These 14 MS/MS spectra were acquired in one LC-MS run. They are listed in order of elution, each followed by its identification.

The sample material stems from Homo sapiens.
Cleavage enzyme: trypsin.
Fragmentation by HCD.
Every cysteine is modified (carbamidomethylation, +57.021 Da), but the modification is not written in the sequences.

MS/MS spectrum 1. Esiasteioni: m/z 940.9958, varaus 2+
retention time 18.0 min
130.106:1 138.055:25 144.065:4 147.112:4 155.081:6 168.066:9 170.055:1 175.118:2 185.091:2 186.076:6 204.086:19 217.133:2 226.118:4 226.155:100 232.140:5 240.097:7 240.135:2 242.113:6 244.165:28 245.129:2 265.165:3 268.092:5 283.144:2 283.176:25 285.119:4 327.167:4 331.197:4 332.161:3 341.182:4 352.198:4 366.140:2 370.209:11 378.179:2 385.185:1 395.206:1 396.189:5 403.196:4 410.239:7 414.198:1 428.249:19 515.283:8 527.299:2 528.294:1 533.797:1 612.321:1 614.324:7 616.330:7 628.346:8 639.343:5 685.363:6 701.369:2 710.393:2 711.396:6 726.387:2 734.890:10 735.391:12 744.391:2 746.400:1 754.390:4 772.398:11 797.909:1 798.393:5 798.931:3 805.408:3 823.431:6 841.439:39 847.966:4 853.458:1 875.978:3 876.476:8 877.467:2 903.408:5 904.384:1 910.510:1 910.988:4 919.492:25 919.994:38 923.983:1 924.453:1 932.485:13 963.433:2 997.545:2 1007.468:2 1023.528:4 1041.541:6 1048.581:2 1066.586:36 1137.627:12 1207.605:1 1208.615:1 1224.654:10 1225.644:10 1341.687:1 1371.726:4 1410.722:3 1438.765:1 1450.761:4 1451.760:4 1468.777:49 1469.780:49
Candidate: [Carbamyl]-SGPKPFSAPKPQTSPSPK
Estimated confidence: 99%
Other candidates: none found
Mods: carbamylation on the N-terminus | Cleavages seen: 14 of 17 | From protein: Adenylyl cyclase-associated protein 1 (CAP1, Q01518) | Position in protein: 295-312
Fragment matches: y1 (147.112), y2 (244.165), y3 (331.197), y4 (428.249), y5 (515.283), y6 (616.330), y7 (744.391), y8 (841.439), y10 (1066.586), y10^2 (533.797), y12 (1224.654), y13 (1371.726), y14 (1468.777), y14^2 (734.890), y15^2 (798.931), y17^2 (875.978), b3 (285.119), y2-H2O (226.155), y4-H2O (410.239), y8-H2O (823.431), y10-H2O (1048.581), y14-H2O (1450.761), y14-NH3 (1451.760), b2-H2O (170.055), b4-H2O (395.206), b4-NH3 (396.189), b10-NH3 (1023.528), parent-NH3^2 (932.485), int GPK (283.176), int PQT (327.167), int PFS (332.161), int PFSA (403.196), int PQTS (414.198), int PKPFSA (628.346), int PKPQTS (639.343), y14^2 13C (735.391), y14 13C (1469.780)

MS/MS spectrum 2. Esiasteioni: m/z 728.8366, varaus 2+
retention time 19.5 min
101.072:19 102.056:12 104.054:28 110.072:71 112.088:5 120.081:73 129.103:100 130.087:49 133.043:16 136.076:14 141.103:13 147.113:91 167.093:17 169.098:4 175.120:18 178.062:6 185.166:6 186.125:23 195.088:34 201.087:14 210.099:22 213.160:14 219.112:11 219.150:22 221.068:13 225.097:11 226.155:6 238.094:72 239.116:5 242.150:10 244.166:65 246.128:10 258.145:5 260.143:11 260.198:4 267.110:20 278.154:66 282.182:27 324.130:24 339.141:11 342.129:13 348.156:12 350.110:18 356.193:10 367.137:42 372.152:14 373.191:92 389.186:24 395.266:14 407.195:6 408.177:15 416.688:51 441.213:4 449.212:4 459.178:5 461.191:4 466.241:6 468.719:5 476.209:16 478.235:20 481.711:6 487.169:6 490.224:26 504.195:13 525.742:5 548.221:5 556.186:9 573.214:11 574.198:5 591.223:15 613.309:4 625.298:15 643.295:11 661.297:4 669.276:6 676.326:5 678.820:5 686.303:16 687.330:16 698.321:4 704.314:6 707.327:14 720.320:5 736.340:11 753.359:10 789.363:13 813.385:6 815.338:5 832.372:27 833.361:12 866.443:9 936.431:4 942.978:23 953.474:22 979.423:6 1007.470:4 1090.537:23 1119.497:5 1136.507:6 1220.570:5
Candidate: [Carbamyl]-GHEHSIQFAEMK
Estimated confidence: 99%
Other candidates: none found
Mods: carbamylation on the N-terminus | Cleavages seen: 11 of 11 | From protein: Tenascin (TNC, P24821) | Position in protein: 2174-2185
Fragment matches: y1 (147.113), y2 (278.154), y3 (407.195), y4 (478.235), y5 (625.298), y6 (753.359), y7 (866.443), y8 (953.474), y9 (1090.537), y11^2 (678.820), b2 (238.094), b3 (367.137), b4 (504.195), b5 (591.223), b6 (704.314), b7 (832.372), b7^2 (416.688), b8^2 (490.224), b9^2 (525.742), y1-H2O (129.103), y1-NH3 (130.087), y2-H2O (260.143), y3-H2O (389.186), y6-NH3 (736.340), b5-H2O (573.214), b6-H2O (686.303), b7-NH3 (815.338), b7-NH3^2 (408.177), b8-NH3^2 (481.711), a2 (210.099), a3 (339.141), parent-NH3^2 (720.320), int AE (201.087), int FA (219.112), int HS (225.097), int HE-CO (239.116), int IQ (242.150), int HE (267.110), int FAE (348.156), int HSIQ (466.241), Imm-Q (101.072), Imm-E (102.056), Imm-M (104.054), Imm-H (110.072), Imm-F (120.081)

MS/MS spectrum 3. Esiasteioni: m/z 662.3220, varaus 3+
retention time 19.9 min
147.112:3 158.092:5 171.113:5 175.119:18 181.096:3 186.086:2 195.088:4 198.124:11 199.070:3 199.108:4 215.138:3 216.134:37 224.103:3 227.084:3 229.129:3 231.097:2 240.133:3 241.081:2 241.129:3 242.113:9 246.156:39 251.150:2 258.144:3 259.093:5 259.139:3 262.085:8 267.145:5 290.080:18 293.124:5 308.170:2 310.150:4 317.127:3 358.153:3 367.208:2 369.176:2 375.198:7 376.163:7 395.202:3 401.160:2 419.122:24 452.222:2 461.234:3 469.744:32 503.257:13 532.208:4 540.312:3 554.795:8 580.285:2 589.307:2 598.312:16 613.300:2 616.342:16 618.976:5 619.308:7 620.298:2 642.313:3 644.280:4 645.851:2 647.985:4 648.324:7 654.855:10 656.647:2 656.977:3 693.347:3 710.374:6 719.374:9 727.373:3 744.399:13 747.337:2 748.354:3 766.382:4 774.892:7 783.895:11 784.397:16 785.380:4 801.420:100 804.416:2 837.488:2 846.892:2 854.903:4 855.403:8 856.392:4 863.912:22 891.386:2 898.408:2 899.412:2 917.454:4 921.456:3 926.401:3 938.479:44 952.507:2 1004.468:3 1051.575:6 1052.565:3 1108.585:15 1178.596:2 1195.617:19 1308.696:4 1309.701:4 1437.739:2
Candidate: [Carbamyl]-SKCEELSGLHGQLQEAR
Estimated confidence: 98%
Other candidates: none found
Mods: carbamylation on the N-terminus | Cleavages seen: 15 of 16 | From protein: Ribosome-binding protein 1 (RRBP1, Q9P2E9) | Position in protein: 931-947
Fragment matches: y1 (175.119), y2 (246.156), y3 (375.198), y4 (503.257), y5 (616.342), y6 (744.399), y7 (801.420), y8 (938.479), y8^2 (469.744), y10 (1108.585), y10^2 (554.795), y11 (1195.617), y11^2 (598.312), y12 (1308.696), y12^2 (654.855), y13 (1437.739), y13^2 (719.374), y14^2 (783.895), y15^2 (863.912), y16^3 (618.976), b2 (259.139), y1-NH3 (158.092), y2-NH3 (229.129), y6-NH3 (727.373), y7-NH3 (784.397), y8-NH3 (921.456), y8-NH3^2 (461.234), y11-NH3 (1178.596), y11-H2O^2 (589.307), y12-H2O^2 (645.851), y13-H2O^2 (710.374), y14-H2O^2 (774.892), y15-H2O^2 (854.903), y15-NH3^2 (855.403), b2-H2O (241.129), b2-NH3 (242.113), b3-H2O (401.160), parent-NH3^3 (656.647), int GL (171.113), int GQ (186.086), int HG (195.088), int EE-CO (231.097), int LSG-H2O (240.133), int EE-H2O (241.081), int LH (251.150), int LSG (258.144), int EE (259.093), int CE-CO (262.085), int CE (290.080), int GLH (308.170), int SGLH (395.202), int CEE (419.122), int CEEL (532.208), y16^3 13C (619.308), parent-NH3^3 13C (656.977), y12 13C (1309.701)

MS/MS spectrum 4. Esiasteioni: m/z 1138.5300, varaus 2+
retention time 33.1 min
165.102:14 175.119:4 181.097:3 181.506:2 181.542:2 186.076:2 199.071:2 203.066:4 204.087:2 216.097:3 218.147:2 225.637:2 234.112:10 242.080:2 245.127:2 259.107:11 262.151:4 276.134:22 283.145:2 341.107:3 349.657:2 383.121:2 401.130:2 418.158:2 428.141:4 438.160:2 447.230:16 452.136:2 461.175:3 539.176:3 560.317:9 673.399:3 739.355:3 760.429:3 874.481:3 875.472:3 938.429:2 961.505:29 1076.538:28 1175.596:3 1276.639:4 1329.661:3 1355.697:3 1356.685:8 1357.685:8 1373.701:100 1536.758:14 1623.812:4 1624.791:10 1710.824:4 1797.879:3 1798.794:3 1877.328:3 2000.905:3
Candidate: FQSDSSSYPTVDSNSLLGQSR as its M+1 isotope
Estimated confidence: 90%
Other candidates: none found
Mods: none | Cleavages seen: 17 of 20 | From protein: Serine/arginine repetitive matrix protein 2 (SRRM2, Q9UQ35) | Position in protein: 1138-1158
Fragment matches: y1 (175.119), y2 (262.151), y4 (447.230), y5 (560.317), y6 (673.399), y7 (760.429), y8 (874.481), y9 (961.505), y10 (1076.538), y11 (1175.596), y12 (1276.639), y13 (1373.701), y14 (1536.758), y15 (1623.812), y16 (1710.824), y17 (1797.879), b2 (276.134), y2-NH3 (245.127), y13-H2O (1355.697), y13-NH3 (1356.685), b2-NH3 (259.107), int SD (203.066), int QS (216.097), int QSDS (418.158), y13-NH3 13C (1357.685)

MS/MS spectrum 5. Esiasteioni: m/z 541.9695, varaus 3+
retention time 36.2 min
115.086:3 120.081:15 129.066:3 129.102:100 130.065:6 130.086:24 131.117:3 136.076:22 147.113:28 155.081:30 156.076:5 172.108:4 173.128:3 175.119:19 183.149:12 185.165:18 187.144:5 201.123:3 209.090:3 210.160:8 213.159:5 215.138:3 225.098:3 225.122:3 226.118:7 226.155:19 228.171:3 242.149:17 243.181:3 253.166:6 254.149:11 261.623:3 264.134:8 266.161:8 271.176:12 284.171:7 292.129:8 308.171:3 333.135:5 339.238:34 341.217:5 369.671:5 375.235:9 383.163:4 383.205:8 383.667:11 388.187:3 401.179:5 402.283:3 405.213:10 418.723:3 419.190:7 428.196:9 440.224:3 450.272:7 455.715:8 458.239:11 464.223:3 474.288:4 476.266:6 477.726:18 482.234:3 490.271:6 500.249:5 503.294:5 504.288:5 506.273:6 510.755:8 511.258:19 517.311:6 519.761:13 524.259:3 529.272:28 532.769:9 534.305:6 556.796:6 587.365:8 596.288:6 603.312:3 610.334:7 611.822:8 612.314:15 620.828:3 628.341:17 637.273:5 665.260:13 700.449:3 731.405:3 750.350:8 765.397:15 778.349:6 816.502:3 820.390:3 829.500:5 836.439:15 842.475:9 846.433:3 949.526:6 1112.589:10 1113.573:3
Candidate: [Carbamyl]-KVIQYLAHVASSHK
Estimated confidence: 99%
Other candidates: none found
Mods: carbamylation on the N-terminus | Cleavages seen: 12 of 13 | From protein: Myosin-10 (MYH10, P35580) | Position in protein: 190-203
Fragment matches: y1 (147.113), y2 (284.171), y4 (458.239), y5 (529.272), y6 (628.341), y7 (765.397), y7^2 (383.205), y8 (836.439), y8^2 (418.723), y9 (949.526), y10 (1112.589), y10^2 (556.796), y11^2 (620.828), b1 (172.108), b2 (271.176), y1-H2O (129.102), y1-NH3 (130.086), y2-H2O (266.161), y4-H2O (440.224), y5-H2O (511.258), y6-H2O (610.334), y11-H2O^2 (611.822), y11-NH3^2 (612.314), b2-H2O (253.166), b2-NH3 (254.149), b7-NH3 (842.475), b8-NH3^2 (490.271), a2 (243.181), int AHV (308.171), int VIQ (341.217), int IQY (405.213), Imm-Y (136.076)

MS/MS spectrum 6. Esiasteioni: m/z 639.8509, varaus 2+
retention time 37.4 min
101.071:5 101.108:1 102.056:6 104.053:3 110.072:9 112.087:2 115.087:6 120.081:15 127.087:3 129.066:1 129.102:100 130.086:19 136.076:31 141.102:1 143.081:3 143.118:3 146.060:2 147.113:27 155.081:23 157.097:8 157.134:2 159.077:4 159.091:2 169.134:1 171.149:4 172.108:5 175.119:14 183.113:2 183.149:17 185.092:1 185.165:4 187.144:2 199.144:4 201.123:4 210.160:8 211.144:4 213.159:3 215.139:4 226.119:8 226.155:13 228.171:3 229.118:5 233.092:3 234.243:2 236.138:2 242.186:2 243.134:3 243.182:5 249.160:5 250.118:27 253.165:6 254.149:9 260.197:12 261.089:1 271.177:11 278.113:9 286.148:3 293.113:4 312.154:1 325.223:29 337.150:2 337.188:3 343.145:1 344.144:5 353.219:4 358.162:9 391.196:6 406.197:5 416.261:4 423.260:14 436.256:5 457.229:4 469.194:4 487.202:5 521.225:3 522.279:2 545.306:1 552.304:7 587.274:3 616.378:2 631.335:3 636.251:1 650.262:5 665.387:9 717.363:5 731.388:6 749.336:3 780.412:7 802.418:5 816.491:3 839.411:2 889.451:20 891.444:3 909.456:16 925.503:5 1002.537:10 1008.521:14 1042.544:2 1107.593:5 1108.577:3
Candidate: [Carbamyl]-KVVEDIEYLK
Estimated confidence: 99%
Other candidates: none found
Mods: carbamylation on the N-terminus | Cleavages seen: 9 of 9 | From protein: NADH dehydrogenase [ubiquinone] 1 alpha subcomplex subunit 10, mitochondrial (NDUFA10, O95299) | Position in protein: 268-277
Fragment matches: y1 (147.113), y2 (260.197), y3 (423.260), y4 (552.304), y5 (665.387), y6 (780.412), y7 (909.456), y8 (1008.521), y9 (1107.593), b1 (172.108), b2 (271.177), y1-H2O (129.102), y1-NH3 (130.086), y2-H2O (242.186), y7-H2O (891.444), b2-H2O (253.165), b2-NH3 (254.149), b3-NH3 (353.219), b7-NH3 (839.411), a2 (243.182), parent-NH3^2 (631.335), int VED (344.144), int EDI (358.162), int IEY (406.197), int VEDI (457.229), int EDIE (487.202), int DIEY (521.225), Imm-K (101.108), Imm-E (102.056), Imm-Y (136.076)

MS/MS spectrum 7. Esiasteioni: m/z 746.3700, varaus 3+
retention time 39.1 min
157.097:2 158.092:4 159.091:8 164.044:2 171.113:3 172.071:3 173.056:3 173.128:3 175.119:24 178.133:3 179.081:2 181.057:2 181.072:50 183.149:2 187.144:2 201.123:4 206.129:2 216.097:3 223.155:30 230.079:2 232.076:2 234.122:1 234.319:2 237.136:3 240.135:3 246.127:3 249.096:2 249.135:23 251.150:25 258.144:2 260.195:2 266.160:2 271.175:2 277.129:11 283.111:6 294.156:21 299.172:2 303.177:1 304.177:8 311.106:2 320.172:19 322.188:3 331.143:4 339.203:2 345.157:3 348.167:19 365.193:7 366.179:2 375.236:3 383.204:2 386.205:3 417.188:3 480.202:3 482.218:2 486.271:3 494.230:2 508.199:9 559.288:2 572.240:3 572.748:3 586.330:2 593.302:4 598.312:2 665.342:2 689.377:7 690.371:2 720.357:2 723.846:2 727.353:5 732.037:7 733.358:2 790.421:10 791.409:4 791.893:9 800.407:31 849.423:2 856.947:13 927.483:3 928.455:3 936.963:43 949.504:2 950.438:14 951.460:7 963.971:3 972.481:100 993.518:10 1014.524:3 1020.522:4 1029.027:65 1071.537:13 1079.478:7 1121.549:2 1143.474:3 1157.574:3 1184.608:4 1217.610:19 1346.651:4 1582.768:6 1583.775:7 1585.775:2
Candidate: [Carbamyl]-HLACLPREPGLCTWQSLR
Estimated confidence: 90%
Other candidates: none found
Mods: carbamylation on the N-terminus | Cleavages seen: 12 of 17 | From protein: Metalloproteinase inhibitor 1 (TIMP1, P01033) | Position in protein: 186-203
Fragment matches: y1 (175.119), y3 (375.236), y5 (689.377), y6 (790.421), y10 (1217.610), y11 (1346.651), y13^2 (800.407), y14^2 (856.947), y15^2 (936.963), y16^2 (972.481), y17^2 (1029.027), b1 (181.072), b2 (294.156), b3 (365.193), b9^2 (559.288), y1-NH3 (158.092), y2-NH3 (271.175), y4-NH3 (486.271), y13-NH3 (1582.768), y13-H2O^2 (791.409), y13-NH3^2 (791.893), y15-NH3^2 (928.455), y16-NH3^2 (963.971), a2 (266.160), int GL (171.113), int SL-CO (173.128), int SL (201.123), int QS (216.097), int AC (232.076), int GLC (331.143), int LAC (345.157), int PRE (383.204), Imm-W (159.091), y13-NH3 13C (1583.775)

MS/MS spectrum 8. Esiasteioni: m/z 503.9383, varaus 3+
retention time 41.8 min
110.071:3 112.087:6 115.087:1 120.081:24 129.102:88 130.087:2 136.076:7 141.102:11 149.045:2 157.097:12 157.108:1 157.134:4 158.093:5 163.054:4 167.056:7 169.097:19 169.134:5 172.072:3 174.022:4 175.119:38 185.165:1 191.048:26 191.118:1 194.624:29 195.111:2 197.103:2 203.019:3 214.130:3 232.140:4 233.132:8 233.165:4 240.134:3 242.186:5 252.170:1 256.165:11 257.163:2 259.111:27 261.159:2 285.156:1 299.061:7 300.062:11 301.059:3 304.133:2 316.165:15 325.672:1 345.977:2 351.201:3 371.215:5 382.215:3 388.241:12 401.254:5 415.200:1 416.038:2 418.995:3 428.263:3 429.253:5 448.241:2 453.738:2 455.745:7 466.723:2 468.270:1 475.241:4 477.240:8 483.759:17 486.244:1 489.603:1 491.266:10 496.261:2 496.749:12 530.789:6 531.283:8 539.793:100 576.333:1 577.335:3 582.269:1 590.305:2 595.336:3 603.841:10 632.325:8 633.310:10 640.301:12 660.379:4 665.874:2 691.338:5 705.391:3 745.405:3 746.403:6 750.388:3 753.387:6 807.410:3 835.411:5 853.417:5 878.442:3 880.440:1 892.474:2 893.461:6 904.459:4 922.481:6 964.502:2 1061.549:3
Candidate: [Carbamyl]-M[Oxidation]LKPAFIFDGRR
Estimated confidence: 99%
Other candidates: none found
Mods: carbamylation on the N-terminus and oxidation on M1 | Cleavages seen: 9 of 11 | From protein: UDP-glucose 6-dehydrogenase (UGDH, O60701) | Position in protein: 432-443
Fragment matches: y1 (175.119), y3 (388.241), y3^2 (194.624), y5^2 (325.672), y6^2 (382.215), y7^2 (455.745), y8^2 (491.266), y9^2 (539.793), y10^2 (603.841), y11^2 (660.379), b1 (191.048), b2 (304.133), y1-H2O (157.108), y1-NH3 (158.093), y3-NH3 (371.215), y4-NH3 (486.244), y5-H2O (632.325), y5-NH3 (633.310), y6-H2O (745.405), y7-H2O (892.474), y7-NH3 (893.461), y8-NH3 (964.502), y9-NH3 (1061.549), y9-H2O^2 (530.789), y9-NH3^2 (531.283), b2-CH4SO (240.134), b3-NH3 (415.200), a1 (163.054), int PA-CO (141.102), int PA (169.097), int GR (214.130), int FI-CO (233.165), int LK (242.186), int FI (261.159), int PAF (316.165), Imm-R-NH3 (112.087), Imm-F (120.081)

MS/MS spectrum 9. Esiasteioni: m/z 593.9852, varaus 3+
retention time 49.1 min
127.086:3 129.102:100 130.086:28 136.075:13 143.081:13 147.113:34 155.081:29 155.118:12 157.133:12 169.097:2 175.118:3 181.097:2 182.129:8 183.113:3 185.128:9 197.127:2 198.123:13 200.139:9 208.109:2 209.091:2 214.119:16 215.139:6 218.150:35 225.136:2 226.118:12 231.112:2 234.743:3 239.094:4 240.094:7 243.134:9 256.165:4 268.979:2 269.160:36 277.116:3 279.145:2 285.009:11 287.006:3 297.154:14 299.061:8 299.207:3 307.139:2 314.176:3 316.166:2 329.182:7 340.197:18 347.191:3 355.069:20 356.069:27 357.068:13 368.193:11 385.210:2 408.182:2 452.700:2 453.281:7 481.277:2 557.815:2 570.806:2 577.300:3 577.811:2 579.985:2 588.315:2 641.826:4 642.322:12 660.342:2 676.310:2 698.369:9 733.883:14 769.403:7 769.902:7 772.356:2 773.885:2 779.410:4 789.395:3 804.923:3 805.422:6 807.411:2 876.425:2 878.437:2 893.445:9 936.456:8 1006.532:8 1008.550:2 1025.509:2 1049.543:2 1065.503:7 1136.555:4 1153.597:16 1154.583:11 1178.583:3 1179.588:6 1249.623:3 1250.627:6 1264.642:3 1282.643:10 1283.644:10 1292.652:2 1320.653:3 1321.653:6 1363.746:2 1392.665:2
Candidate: [Carbamyl]-KAAALEFLNRFEEAK
Estimated confidence: 99%
Other candidates: none found
Mods: carbamylation on the N-terminus | Cleavages seen: 12 of 14 | From protein: Stress-induced-phosphoprotein 1 (STIP1, P31948) | Position in protein: 78-92
Fragment matches: y1 (147.113), y2 (218.150), y3 (347.191), y6 (779.410), y7 (893.445), y8 (1006.532), y9 (1153.597), y9^2 (577.300), y10 (1282.643), y10^2 (641.826), y11^2 (698.369), y12^2 (733.883), y13^2 (769.403), y14^2 (804.923), b6^2 (314.176), y1-H2O (129.102), y1-NH3 (130.086), y2-H2O (200.139), y3-H2O (329.182), y7-NH3 (876.425), y10-H2O (1264.642), b2-H2O (225.136), b2-NH3 (226.118), b3-NH3 (297.154), b4-NH3 (368.193), b5-NH3 (481.277), b10-NH3^2 (570.806), parent-NH3^3 (588.315), int AAA (214.119), int AAL (256.165), int AALE (385.210), y13^2 13C (769.902), y14^2 13C (805.422), y10 13C (1283.644)

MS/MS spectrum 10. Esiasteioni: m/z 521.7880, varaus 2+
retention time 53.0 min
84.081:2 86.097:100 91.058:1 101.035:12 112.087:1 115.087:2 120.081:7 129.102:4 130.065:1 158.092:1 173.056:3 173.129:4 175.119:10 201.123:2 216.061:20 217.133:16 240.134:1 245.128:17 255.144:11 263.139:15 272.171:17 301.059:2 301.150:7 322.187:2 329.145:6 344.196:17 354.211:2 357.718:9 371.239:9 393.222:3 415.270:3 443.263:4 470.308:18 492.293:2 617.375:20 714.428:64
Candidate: [Carbamyl]-GDLPFVVPR
Estimated confidence: 99%
Other candidates: none found
Mods: carbamylation on the N-terminus | Cleavages seen: 8 of 8 | From protein: Myosin-9 (MYH9, P35579) | Position in protein: 1924-1932
Fragment matches: y1 (175.119), y2 (272.171), y3 (371.239), y4 (470.308), y5 (617.375), y6 (714.428), y6^2 (357.718), b1 (101.035), b2 (216.061), b3 (329.145), y1-NH3 (158.092), y2-NH3 (255.144), y3-NH3 (354.211), a3 (301.150), int PF-CO (217.133), int PF (245.128), int PFV (344.196), int PFVV (443.263), Imm-L/I (86.097), Imm-R-NH3 (112.087), Imm-F (120.081)

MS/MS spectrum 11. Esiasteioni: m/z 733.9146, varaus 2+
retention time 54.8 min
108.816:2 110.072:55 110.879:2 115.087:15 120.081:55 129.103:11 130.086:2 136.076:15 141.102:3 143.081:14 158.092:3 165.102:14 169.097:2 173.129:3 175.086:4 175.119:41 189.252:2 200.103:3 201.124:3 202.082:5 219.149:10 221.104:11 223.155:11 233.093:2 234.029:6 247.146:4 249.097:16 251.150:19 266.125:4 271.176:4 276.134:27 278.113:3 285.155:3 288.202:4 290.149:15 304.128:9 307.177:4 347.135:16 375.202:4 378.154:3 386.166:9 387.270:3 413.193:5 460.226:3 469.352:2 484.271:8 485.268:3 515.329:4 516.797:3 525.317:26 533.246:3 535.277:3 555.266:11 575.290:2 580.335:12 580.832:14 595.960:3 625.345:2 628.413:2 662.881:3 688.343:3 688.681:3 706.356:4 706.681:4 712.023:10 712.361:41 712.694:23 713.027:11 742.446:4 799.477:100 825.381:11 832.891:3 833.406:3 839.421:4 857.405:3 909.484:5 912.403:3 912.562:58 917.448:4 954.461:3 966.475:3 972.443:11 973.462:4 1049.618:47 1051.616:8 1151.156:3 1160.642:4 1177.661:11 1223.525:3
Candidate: [Carbamyl]-VFQHLGNLQVLR
Estimated confidence: 99%
Other candidates: none found
Mods: carbamylation on the N-terminus | Cleavages seen: 10 of 11 | From protein: Leucine-rich repeat-containing protein 15 (LRRC15, Q8TF66) | Position in protein: 192-203
Fragment matches: y1 (175.119), y2 (288.202), y3 (387.270), y4 (515.329), y5 (628.413), y7 (799.477), y8 (912.562), y9 (1049.618), y9^2 (525.317), y11^2 (662.881), b1 (143.081), b2 (290.149), b4 (555.266), b7 (839.421), y1-NH3 (158.092), y2-NH3 (271.176), y9-NH3^2 (516.797), y10-NH3 (1160.642), y10-NH3^2 (580.832), a1 (115.087), int HL-CO (223.155), int HL (251.150), int QH (266.125), int FQ (276.134), int LGN (285.155), int FQH (413.193), Imm-H (110.072), Imm-F (120.081)

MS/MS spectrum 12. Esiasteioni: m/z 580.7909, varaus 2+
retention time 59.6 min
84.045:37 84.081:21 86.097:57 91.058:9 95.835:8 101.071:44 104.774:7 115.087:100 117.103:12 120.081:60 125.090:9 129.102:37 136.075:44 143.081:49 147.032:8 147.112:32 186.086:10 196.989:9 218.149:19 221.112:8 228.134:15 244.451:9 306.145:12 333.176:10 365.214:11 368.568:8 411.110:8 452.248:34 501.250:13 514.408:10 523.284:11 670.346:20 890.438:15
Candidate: [Carbamyl]-VQGYFASFAK
Estimated confidence: 99%
Other candidates: none found
Mods: carbamylation on the N-terminus | Cleavages seen: 8 of 9 | From protein: E3 ubiquitin-protein ligase RNF213 (RNF213, Q63HN8) | Position in protein: 2928-2937
Fragment matches: y1 (147.112), y2 (218.149), y3 (365.214), y4 (452.248), y5 (523.284), y6 (670.346), y8 (890.438), b1 (143.081), y1-H2O (129.102), a1 (115.087), int QG (186.086), int FAS (306.145), Imm-Q-NH3 (84.045), Imm-K-NH3 (84.081), Imm-Q (101.071), Imm-F (120.081), Imm-Y (136.075)

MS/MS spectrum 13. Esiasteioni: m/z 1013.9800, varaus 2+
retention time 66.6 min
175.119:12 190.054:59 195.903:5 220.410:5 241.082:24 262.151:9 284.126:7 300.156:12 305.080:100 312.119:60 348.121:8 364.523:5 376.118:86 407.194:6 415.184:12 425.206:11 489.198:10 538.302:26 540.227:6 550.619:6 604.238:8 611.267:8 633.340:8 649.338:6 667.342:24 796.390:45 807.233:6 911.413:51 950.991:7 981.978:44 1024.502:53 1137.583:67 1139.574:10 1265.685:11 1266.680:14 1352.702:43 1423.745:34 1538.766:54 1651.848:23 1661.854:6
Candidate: [Acetyl]-M[Oxidation]DALDASKLLDEELYSR
Estimated confidence: 90%
Other candidates: none found
Mods: acetylation on the N-terminus and oxidation on M1 | Cleavages seen: 15 of 16 | From protein: Ubiquitin-like modifier-activating enzyme 7 (UBA7, P41226) | Position in protein: 1-17
Fragment matches: y1 (175.119), y2 (262.151), y4 (538.302), y5 (667.342), y6 (796.390), y7 (911.413), y8 (1024.502), y9 (1137.583), y10 (1265.685), y10^2 (633.340), y11 (1352.702), y12 (1423.745), y13 (1538.766), y14 (1651.848), b1 (190.054), b2 (305.080), b3 (376.118), b4 (489.198), y5-H2O (649.338), b2-CH4SO (241.082), b3-CH4SO (312.119), b4-CH4SO (425.206), b5-CH4SO (540.227), b6-CH4SO (611.267), a3 (348.121), int DAL (300.156), int DALD (415.184), y10 13C (1266.680)

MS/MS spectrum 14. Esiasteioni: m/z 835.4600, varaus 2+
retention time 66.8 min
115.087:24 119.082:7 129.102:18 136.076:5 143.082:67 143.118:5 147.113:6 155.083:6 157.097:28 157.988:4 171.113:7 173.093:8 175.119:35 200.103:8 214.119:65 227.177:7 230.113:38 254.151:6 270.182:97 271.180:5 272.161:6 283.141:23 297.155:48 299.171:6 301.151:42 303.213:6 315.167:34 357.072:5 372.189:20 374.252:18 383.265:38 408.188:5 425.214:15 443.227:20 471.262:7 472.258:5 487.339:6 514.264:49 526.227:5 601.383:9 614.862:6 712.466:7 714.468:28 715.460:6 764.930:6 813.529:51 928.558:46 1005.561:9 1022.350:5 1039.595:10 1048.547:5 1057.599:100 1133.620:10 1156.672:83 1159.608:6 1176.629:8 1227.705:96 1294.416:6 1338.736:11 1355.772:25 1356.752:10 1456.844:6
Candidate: [Carbamyl]-VATQAVEDVLNIAKR
Estimated confidence: 90%
Other candidates: none found
Mods: carbamylation on the N-terminus | Cleavages seen: 14 of 14 | From protein: NAD kinase 2, mitochondrial (NADK2, Q4G0N4) | Position in protein: 326-340
Fragment matches: y1 (175.119), y2 (303.213), y3 (374.252), y4 (487.339), y5 (601.383), y6 (714.468), y7 (813.529), y8 (928.558), y9 (1057.599), y10 (1156.672), y11 (1227.705), y12 (1355.772), b1 (143.082), b2 (214.119), b3 (315.167), b4 (443.227), b5 (514.264), y9-H2O (1039.595), y12-NH3 (1338.736), b3-H2O (297.155), b4-H2O (425.214), a1 (115.087), int AV-CO (143.118), int AT-H2O (155.083), int AV (171.113), int AT (173.093), int QA (200.103), int TQ (230.113), int ATQ-H2O (283.141), int QAV (299.171), int ATQ (301.151), int ATQA (372.189)